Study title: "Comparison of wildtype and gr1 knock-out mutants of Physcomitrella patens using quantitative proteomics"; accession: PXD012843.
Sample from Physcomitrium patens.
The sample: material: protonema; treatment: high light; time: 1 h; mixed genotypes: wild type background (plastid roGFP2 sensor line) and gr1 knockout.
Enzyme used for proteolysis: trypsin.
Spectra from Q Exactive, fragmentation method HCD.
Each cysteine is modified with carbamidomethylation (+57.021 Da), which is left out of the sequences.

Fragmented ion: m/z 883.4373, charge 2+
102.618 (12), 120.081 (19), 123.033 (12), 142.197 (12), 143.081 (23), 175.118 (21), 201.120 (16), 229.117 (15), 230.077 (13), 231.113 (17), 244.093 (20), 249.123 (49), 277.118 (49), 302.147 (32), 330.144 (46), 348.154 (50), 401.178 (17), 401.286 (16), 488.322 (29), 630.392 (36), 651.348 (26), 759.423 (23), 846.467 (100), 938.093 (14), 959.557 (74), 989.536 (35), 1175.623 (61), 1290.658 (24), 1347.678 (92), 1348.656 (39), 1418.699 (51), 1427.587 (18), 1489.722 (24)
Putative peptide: EFAAGDSEISEAASLLR - 99%
Modifications: none | Formula: C75H120N20O29 | Monoisotopic mass: 1764.8530 Da | Intensity explained: 76% | Cleavages seen: 12 of 16 | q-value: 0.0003 | Taxon: Physcomitrium patens | Measured neutral mass: 1764.860 Da | Stretches of unproven order: E1-F2, S7-E8
Explained peaks: 175.118 y1+, 401.286 y3+, 488.322 y4+, 630.392 y6+, 759.423 y7+, 846.467 y8+, 959.557 y9+, 1175.623 y11+, 1290.658 y12+, 1347.678 y13+, 1418.699 y14+, 1489.722 y15+, 277.118 b2+, 348.154 b3+, 330.144 b3-H2O+, 401.178 b4-H2O+, 249.123 a2+, 143.081 int AA, 244.093 int AGD, 120.081 immonium F